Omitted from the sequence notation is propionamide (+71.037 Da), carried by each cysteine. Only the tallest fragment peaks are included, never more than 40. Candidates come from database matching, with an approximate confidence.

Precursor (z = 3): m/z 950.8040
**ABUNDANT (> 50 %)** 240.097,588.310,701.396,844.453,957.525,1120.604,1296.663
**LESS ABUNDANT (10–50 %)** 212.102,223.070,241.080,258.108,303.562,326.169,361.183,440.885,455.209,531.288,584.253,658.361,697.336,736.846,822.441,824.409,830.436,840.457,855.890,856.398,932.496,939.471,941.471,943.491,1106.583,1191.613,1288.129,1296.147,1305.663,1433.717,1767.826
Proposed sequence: EIPLDKEMQDAFQNAYLE(me)LGGLGER (about even)
Ions assigned:
* 326.169 = int PLD
* 361.183 = y_3
* 531.288 = y_5
* 588.310 = y_6
* 701.396 = y_7
* 844.453 = y_8
* 939.471 = y_17-NH3++
* 957.525 = y_9
* 1120.604 = y_10
* 1191.613 = y_11
* 1296.147 = y_23-NH3++
* 1305.663 = y_12
* 1433.717 = y_13

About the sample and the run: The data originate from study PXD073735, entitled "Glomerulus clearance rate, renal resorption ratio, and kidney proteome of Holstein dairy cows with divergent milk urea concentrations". Derived from Bos taurus. The sample: strain: German Holstein; material: kidney cortex and medulla; medium: total mixed ration, 15% crude protein. Enzyme: trypsin. The data come from Q Exactive HF.